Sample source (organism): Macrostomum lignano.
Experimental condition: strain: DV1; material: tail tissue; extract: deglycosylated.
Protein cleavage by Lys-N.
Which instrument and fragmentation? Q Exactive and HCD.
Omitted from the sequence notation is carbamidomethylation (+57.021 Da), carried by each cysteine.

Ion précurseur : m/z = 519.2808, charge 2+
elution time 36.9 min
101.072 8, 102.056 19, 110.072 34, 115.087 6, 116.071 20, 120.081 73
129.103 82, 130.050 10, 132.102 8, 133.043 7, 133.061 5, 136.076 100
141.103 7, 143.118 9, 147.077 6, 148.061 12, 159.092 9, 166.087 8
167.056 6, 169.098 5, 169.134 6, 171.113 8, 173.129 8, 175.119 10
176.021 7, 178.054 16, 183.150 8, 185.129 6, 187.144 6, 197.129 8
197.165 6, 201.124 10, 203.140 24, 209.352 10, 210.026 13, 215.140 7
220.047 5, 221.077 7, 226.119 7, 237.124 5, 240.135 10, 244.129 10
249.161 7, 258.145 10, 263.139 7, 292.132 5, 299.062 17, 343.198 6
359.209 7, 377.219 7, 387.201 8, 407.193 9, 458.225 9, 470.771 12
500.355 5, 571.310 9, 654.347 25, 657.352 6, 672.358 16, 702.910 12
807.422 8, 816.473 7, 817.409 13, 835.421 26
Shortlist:
1) KDVDLTYIA (0.99)
PTMs: none
Formula: C47H76N10O16
Theoretical neutral mass: 1036.5441 Da
Mass error: +2.9 ppm
Cleavages seen: 6 of 8
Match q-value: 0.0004
Observed mass: 1036.547 Da
Peak assignments: 136.076 is Imm-Y, 185.129 is y2-H2O, 203.140 is y2, 226.119 is b2-H2O, 244.129 is b2, 343.198 is b3, 458.225 is b4, 571.310 is b5, 654.347 is b6-H2O, 672.358 is b6, 807.422 is a7, 817.409 is b7-H2O, 835.421 is b7